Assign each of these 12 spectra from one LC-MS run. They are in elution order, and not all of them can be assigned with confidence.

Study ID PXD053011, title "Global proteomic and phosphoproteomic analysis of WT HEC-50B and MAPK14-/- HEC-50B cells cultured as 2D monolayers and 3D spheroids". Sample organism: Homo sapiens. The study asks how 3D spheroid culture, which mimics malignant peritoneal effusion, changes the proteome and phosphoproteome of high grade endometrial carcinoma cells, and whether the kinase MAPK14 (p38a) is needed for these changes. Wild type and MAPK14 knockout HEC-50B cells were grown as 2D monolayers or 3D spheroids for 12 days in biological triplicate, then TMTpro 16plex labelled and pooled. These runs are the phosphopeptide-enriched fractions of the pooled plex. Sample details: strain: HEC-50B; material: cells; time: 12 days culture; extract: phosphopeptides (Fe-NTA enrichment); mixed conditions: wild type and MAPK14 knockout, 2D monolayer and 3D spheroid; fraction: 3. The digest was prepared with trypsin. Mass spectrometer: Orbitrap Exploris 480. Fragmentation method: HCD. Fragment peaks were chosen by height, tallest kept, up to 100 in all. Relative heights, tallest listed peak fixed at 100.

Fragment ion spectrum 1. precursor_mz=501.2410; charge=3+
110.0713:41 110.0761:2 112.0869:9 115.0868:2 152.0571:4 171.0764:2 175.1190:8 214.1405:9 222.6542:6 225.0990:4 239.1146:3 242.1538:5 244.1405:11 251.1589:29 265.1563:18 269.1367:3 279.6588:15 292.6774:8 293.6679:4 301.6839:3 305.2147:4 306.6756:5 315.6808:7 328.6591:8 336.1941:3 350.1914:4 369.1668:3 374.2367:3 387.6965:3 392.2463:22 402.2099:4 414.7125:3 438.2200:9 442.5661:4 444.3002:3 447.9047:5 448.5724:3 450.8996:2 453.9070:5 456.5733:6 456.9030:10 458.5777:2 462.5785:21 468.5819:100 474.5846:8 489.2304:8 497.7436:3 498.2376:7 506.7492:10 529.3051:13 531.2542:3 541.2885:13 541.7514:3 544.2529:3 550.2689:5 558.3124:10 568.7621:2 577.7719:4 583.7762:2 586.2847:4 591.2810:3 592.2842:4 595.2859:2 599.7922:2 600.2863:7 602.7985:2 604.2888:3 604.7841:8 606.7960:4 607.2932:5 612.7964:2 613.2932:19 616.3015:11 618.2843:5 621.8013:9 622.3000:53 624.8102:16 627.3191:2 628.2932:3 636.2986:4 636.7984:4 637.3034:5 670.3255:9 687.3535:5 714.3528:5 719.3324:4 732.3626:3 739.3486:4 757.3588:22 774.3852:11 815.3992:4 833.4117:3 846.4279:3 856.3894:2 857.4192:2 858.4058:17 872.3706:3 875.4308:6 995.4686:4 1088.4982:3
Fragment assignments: {"175.1190": "y(1) +R", "872.3706": "y(7)", "392.2463": "b(1) +[+304.2071]-S", "529.3051": "b(2) +H", "265.1563": "b(2)^2", "315.6808": "b(3)^2 +T", "846.4279": "b(5) +SE", "244.1405": "y(2)-H3PO4", "558.3124": "y(5)-H3PO4", "279.6588": "y(5)-H3PO4^2", "687.3535": "y(6)-H3PO4", "774.3852": "y(7)-H3PO4", "387.6965": "y(7)-H3PO4^2", "875.4308": "y(8)-H3PO4", "438.2200": "y(8)-H3PO4^2", "506.7492": "y(9)-H3PO4^2", "306.6756": "b(3)-H2O^2", "350.1914": "b(4)-H2O^2", "414.7125": "b(5)-H2O^2", "468.5819": "precursor-H3PO4^3", "110.0713": "H immonium", "112.0869": "R-NH3 immonium", "305.2147": "cleaved tag"}
Match: [+304.2071]-SHTSEGTRS[+79.9663]R, moderate; or [+304.2071]-SHTSEGT[+79.9663]RSR, very weak
Too few site-determining ions to place the modification firmly.
Precursor neutral mass: 1500.701 Da

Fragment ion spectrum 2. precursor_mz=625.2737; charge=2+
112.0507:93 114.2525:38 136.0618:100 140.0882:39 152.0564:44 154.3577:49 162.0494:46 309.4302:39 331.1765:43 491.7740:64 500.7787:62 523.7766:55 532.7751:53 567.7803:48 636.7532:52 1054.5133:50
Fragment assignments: no ion series assigned
Match: no reliable match
Precursor neutral mass: 1248.533 Da

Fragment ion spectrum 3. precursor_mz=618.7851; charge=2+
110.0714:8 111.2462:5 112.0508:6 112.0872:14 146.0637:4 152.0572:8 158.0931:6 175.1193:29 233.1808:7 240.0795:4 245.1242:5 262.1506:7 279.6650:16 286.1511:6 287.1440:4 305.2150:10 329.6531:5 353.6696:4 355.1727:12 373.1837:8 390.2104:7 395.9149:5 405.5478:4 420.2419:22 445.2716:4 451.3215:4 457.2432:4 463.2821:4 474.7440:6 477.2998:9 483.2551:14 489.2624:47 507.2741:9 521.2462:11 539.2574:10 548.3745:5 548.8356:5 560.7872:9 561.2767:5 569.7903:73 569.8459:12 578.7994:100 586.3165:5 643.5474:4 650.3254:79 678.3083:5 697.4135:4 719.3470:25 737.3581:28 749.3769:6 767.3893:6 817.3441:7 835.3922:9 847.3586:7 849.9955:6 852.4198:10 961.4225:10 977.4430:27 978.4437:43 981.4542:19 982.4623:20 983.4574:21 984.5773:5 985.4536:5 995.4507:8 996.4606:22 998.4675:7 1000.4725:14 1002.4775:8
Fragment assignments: {"175.1193": "y(1) +R", "262.1506": "y(2) +S", "390.2104": "y(3) +Q", "650.3254": "y(5) +PY", "420.2419": "b(1) +[+304.2071]-D", "847.3586": "b(4) +S[+79.9663]PY", "158.0931": "y(1)-NH3", "245.1242": "y(2)-NH3", "373.1837": "y(3)-NH3", "719.3470": "y(6)-H3PO4", "489.2624": "b(2)-H3PO4", "586.3165": "b(3)-H3PO4", "749.3769": "b(4)-H3PO4", "569.7903": "precursor-H3PO4^2", "112.0872": "R-NH3 immonium", "305.2150": "cleaved tag"}
Match: [+304.2071]-DS[+79.9663]PYQSR, strong
Mods: a TMTpro tag on the N-terminus and phosphorylation on S2
Elemental formula: C43[13C]7H79N12[15N]2O20P
Intensity explained: 37%
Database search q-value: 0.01
Precursor neutral mass: 1235.556 Da

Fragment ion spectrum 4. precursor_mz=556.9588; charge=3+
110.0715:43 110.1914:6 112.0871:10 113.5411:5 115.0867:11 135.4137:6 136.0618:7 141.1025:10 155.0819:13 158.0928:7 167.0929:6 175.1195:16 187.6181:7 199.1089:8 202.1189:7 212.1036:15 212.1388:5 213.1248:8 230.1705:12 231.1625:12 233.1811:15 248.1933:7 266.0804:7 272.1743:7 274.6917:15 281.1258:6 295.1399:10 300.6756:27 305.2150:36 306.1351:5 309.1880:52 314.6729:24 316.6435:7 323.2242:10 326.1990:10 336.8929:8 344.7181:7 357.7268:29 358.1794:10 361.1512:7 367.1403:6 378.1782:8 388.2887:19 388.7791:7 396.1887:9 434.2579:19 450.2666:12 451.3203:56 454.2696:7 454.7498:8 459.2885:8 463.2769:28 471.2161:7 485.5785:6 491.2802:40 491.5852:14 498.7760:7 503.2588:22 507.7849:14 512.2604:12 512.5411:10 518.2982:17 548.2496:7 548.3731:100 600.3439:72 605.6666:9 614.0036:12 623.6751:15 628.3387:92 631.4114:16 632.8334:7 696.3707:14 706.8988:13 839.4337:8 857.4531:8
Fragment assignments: {"451.3203": "y(1) +K[+304.2071]", "548.3731": "y(2) +P", "274.6917": "y(2)^2", "434.2579": "b(1) +[+304.2071]-E", "491.2802": "b(2) +G", "628.3387": "b(3) +H", "314.6729": "b(3)^2", "839.4337": "b(6) +PGG", "631.4114": "y(3)-H3PO4", "512.2604": "b(8)-H3PO4^2", "600.3439": "a(3)", "155.0819": "internal-PG", "212.1036": "internal-PGG", "110.0715": "H immonium", "305.2150": "cleaved tag"}
Match: [+304.2071]-EGHPGGTT[+79.9663]PK[+304.2071], weak
Precursor neutral mass: 1667.855 Da

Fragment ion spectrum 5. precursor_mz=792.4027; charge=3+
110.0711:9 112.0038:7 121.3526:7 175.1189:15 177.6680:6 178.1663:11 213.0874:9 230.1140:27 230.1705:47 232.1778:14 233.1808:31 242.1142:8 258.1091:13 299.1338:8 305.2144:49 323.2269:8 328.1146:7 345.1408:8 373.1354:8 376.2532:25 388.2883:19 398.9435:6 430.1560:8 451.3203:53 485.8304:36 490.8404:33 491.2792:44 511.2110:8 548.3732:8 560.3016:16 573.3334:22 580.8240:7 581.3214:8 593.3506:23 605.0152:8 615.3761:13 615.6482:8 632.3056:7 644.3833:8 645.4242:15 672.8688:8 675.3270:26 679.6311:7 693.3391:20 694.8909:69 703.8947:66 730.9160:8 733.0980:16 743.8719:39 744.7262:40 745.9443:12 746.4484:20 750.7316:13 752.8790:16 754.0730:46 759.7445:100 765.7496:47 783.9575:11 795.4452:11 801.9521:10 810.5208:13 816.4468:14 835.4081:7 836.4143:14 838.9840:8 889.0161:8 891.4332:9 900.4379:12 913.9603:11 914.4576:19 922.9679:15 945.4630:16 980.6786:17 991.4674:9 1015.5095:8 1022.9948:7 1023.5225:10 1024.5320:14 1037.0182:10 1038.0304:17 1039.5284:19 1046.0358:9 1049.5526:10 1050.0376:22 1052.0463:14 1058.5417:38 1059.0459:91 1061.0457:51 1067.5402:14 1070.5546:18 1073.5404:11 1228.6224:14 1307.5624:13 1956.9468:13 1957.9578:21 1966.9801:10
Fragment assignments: {"451.3203": "y(1) +K[+304.2071]", "485.8304": "y(3)^2 +SK[+304.2071]", "615.3761": "y(6)^2 +GSD", "730.9160": "y(9)^2 +SSG", "801.9521": "y(11)^2 +AA", "376.2532": "b(1) +[+304.2071]-A", "491.2792": "b(2) +D", "560.3016": "b(3)-H3PO4", "675.3270": "b(4)-H3PO4", "991.4674": "b(8)-H3PO4", "1307.5624": "b(12)-H3PO4", "913.9603": "b(14)-H3PO4^2", "759.7445": "precursor-H3PO4^3", "305.2144": "cleaved tag", "914.4576": "b(14)-H3PO4^2 iso1"}
Match: [+304.2071]-ADS[+79.9663]DAASSGGSDSK[+304.2071]K[+304.2071], weak; or [+304.2071]-ADSDAAS[+79.9663]SGGSDSK[+304.2071]K[+304.2071], very weak; or [+304.2071]-ADSDAASS[+79.9663]GGSDSK[+304.2071]K[+304.2071], very weak
Too few site-determining ions to place the modification firmly.
Precursor neutral mass: 2374.186 Da

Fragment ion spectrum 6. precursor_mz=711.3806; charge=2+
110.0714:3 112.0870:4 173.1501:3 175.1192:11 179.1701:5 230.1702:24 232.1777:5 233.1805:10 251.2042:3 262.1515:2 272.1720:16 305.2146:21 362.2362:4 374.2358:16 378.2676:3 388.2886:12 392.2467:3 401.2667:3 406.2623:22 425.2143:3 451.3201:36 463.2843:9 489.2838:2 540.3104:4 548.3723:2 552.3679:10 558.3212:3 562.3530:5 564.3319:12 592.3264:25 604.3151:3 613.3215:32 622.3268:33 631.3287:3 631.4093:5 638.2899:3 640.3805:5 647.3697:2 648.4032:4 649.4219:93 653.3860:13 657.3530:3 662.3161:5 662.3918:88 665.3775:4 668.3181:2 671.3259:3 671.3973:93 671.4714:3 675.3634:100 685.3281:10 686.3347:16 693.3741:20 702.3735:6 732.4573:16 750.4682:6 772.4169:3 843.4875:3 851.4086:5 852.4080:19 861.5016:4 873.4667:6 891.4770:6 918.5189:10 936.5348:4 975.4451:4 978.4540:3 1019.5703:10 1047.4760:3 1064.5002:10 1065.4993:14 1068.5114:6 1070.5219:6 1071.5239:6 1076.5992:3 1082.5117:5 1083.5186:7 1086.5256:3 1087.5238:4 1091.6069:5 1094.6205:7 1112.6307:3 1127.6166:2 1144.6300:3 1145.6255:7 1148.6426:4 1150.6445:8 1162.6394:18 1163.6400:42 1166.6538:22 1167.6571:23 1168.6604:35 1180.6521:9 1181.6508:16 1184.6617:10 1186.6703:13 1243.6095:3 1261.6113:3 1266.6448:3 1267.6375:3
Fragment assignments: {"451.3201": "y(1) +K[+304.2071]", "552.3679": "y(2) +T", "649.4219": "y(3) +P", "406.2623": "b(1) +[+304.2071]-T", "463.2843": "b(2) +G", "592.3264": "b(3) +E", "631.4093": "y(3)-H2O", "732.4573": "y(4)-H3PO4", "861.5016": "y(5)-H3PO4", "918.5189": "y(6)-H3PO4", "675.3634": "b(4)-H3PO4", "772.4169": "b(5)-H3PO4", "873.4667": "b(6)-H3PO4", "378.2676": "a(1)", "564.3319": "a(3)", "662.3918": "precursor-H3PO4^2", "702.3735": "precursor-H2O^2", "305.2146": "cleaved tag"}
Match: [+304.2071]-TGET[+79.9663]PTK[+304.2071], strong
Mods: a TMTpro tag on the N-terminus, phosphorylation on T4 and a TMTpro tag on K7
Elemental formula: C46[13C]14H103N10[15N]4O22P
Intensity explained: 38%
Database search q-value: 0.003
Precursor neutral mass: 1420.747 Da

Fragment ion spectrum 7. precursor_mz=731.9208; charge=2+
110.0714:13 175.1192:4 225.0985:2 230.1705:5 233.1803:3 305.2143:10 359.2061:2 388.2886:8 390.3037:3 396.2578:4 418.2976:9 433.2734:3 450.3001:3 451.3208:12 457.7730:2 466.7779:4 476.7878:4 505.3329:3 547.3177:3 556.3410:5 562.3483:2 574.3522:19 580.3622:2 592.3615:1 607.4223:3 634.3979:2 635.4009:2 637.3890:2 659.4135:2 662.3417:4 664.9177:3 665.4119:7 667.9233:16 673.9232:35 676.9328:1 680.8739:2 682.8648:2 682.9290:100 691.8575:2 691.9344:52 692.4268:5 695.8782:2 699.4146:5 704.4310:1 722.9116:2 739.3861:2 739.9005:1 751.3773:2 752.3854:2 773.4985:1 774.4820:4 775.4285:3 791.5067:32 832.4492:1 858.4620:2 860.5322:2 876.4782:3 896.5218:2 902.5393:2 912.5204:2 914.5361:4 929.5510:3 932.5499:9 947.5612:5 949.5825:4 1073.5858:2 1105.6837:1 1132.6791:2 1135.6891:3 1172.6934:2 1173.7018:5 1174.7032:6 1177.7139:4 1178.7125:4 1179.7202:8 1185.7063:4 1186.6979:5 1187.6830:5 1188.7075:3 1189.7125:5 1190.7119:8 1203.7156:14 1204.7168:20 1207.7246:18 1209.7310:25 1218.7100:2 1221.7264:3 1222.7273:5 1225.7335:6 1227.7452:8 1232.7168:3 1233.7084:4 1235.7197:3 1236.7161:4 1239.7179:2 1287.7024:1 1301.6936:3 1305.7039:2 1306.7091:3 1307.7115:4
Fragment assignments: {"451.3208": "y(1) +K[+304.2071]", "607.4223": "y(2) +R", "791.5067": "y(4) +PS", "396.2578": "y(4)^2", "418.2976": "b(1) +[+304.2071]-L", "505.3329": "b(2) +S", "773.4985": "y(4)-H2O", "774.4820": "y(4)-NH3", "860.5322": "y(5)-H3PO4", "947.5612": "y(6)-H3PO4", "574.3522": "b(3)-H3PO4", "751.3773": "b(4)-H2O", "914.5361": "b(6)-H3PO4", "457.7730": "b(6)-H3PO4^2", "390.3037": "a(1)", "682.9290": "precursor-H3PO4^2", "722.9116": "precursor-H2O^2", "305.2143": "cleaved tag"}
Match: [+304.2071]-LSS[+79.9663]PSRK[+304.2071], moderate
Precursor neutral mass: 1461.827 Da

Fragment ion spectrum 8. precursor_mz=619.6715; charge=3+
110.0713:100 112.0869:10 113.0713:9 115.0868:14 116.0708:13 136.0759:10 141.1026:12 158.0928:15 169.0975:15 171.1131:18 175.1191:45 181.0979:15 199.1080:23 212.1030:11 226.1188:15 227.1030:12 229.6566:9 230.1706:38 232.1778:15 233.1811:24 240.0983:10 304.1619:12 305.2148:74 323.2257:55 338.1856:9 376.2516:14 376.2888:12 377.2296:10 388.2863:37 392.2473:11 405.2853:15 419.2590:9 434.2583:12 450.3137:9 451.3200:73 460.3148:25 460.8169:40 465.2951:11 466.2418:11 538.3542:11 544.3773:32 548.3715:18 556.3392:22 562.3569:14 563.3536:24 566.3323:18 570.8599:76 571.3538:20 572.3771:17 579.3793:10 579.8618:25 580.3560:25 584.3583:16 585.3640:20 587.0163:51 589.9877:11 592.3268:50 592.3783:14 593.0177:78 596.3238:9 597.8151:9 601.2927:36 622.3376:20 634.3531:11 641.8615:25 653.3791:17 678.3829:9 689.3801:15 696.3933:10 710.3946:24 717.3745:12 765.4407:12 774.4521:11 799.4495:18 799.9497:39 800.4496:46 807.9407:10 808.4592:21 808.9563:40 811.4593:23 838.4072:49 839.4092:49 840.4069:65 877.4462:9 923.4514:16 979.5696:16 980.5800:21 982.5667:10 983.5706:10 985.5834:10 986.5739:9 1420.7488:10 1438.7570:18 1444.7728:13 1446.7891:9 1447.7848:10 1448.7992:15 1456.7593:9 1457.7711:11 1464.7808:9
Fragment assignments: no ion series assigned
Match: no peptide assigned
Precursor neutral mass: 1855.993 Da

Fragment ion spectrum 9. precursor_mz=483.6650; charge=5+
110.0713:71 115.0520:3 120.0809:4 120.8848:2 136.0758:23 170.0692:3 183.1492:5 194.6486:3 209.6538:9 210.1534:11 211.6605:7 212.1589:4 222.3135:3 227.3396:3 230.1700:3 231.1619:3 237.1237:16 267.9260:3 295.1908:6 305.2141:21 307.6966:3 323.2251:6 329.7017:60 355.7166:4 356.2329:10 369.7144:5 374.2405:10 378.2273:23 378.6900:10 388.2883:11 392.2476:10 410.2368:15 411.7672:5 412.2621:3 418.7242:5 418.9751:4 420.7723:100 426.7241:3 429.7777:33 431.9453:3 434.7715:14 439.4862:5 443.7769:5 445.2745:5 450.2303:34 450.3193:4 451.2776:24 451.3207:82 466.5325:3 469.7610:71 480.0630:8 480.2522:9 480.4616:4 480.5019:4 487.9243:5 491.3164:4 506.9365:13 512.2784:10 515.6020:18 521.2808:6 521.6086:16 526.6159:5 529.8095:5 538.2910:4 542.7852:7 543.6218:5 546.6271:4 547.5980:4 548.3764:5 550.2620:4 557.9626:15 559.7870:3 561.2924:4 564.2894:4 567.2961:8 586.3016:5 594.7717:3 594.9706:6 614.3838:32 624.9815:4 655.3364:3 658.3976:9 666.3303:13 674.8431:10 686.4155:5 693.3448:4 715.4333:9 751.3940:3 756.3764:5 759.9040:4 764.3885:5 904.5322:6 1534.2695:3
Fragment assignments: {"451.3207": "y(1) +K[+304.2071]", "614.3838": "y(2) +Y", "307.6966": "y(2)^2", "715.4333": "y(3) +T", "392.2476": "b(1) +[+304.2071]-S", "491.3164": "b(2) +V", "410.2368": "b(5)^2 +GRD", "674.8431": "b(9)^2", "450.2303": "b(9)^3", "487.9243": "b(10)^3 +I", "521.6086": "b(11)^3 +T", "567.2961": "b(12)^3 +H", "655.3364": "b(14)^3 +TY", "666.3303": "b(9)-NH3^2", "480.0630": "precursor-H2O^5", "110.0713": "H immonium", "136.0758": "Y immonium", "305.2141": "cleaved tag"}
Match: [+304.2071]-SVGRDEREDITHTYK[+304.2071], strong
Mods: a TMTpro tag on the N-terminus and a TMTpro tag on K15
Elemental formula: C91[13C]14H170N26[15N]4O34
Intensity explained: 34%
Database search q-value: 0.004
Precursor neutral mass: 2413.289 Da

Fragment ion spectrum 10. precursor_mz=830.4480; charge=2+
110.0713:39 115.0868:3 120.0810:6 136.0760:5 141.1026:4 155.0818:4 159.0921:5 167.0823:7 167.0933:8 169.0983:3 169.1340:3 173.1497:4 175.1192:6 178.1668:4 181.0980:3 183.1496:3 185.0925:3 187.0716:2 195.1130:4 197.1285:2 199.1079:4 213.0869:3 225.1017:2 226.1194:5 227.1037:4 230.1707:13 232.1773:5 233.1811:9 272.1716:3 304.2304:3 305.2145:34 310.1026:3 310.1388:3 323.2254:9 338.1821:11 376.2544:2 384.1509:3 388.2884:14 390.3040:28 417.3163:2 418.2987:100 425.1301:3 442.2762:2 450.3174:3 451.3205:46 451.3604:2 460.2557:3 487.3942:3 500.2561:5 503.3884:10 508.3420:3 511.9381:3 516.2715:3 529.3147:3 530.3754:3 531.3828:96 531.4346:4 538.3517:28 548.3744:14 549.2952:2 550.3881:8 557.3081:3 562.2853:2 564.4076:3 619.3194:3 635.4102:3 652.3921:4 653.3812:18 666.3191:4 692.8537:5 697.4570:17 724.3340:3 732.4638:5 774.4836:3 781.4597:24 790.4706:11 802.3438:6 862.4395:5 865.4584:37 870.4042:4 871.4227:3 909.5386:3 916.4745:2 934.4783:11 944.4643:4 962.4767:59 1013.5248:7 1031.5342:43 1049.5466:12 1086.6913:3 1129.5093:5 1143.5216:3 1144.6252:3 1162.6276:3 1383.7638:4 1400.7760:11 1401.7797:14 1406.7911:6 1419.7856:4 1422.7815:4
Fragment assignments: {"451.3205": "y(1) +K[+304.2071]", "538.3517": "y(2) +S", "653.3812": "y(3) +D", "865.4584": "y(5) +PD", "1129.5093": "y(7) +PS[+79.9663]", "418.2987": "b(1) +[+304.2071]-I", "531.3828": "b(2) +I", "934.4783": "y(6)-H3PO4", "1031.5342": "y(7)-H3PO4", "516.2715": "y(7)-H3PO4^2", "1144.6252": "y(8)-H3PO4", "697.4570": "b(4)-H3PO4", "909.5386": "b(6)-H3PO4", "390.3040": "a(1)", "503.3884": "a(2)", "781.4597": "precursor-H3PO4^2", "185.0925": "internal-PD-CO", "213.0869": "internal-PD", "305.2145": "cleaved tag"}
Match: [+304.2071]-IIPS[+79.9663]PDDSK[+304.2071], strong
Mods: a TMTpro tag on the N-terminus, phosphorylation on S4 and a TMTpro tag on K9
Elemental formula: C58[13C]14H121N12[15N]4O25P
Intensity explained: 52%
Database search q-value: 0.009
Precursor neutral mass: 1658.881 Da

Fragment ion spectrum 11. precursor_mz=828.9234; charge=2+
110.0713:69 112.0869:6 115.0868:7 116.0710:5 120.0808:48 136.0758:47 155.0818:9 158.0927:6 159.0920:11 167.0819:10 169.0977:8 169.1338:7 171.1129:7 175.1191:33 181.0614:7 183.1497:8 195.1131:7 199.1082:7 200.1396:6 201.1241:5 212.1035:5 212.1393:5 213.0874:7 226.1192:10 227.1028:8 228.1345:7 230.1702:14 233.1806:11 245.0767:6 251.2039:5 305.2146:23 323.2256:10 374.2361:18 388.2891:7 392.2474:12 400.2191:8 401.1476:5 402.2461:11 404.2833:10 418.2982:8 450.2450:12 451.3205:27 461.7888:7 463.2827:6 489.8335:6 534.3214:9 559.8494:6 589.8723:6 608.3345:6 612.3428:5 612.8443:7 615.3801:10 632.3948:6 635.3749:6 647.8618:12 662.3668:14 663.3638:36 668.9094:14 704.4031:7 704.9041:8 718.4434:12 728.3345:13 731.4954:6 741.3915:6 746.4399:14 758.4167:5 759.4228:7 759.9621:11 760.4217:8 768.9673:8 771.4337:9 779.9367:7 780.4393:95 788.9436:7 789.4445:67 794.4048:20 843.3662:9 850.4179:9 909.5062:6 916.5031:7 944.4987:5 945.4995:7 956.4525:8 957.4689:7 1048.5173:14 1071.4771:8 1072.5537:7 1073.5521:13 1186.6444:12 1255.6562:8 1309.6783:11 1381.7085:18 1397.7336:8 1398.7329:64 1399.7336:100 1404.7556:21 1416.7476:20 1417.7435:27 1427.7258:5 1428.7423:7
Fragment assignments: {"175.1191": "y(1) +R", "402.2461": "y(3) +NL", "758.4167": "y(6) +NLE", "944.4987": "y(7) +W", "1072.5537": "y(9) +GA", "158.0927": "y(1)-NH3", "741.3915": "y(6)-NH3", "615.3801": "b(4)-H3PO4", "779.9367": "precursor-H3PO4^2", "112.0869": "R-NH3 immonium", "159.0920": "W immonium", "305.2146": "cleaved tag"}
Match: [+304.2071]-S[+79.9663]LGAWNLENLR, moderate
Precursor neutral mass: 1655.832 Da

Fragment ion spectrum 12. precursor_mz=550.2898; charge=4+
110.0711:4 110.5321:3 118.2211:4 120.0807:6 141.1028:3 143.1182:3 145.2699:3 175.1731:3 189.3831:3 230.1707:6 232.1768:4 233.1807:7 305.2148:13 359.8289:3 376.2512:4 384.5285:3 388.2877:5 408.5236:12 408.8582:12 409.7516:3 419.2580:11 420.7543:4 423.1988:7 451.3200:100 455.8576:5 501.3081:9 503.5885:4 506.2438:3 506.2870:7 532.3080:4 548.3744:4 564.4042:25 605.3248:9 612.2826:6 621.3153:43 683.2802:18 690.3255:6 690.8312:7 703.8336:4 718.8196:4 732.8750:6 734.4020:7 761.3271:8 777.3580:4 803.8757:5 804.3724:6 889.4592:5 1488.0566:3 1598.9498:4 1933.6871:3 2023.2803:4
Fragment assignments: no ion series assigned
Match: unidentified
Precursor neutral mass: 2197.130 Da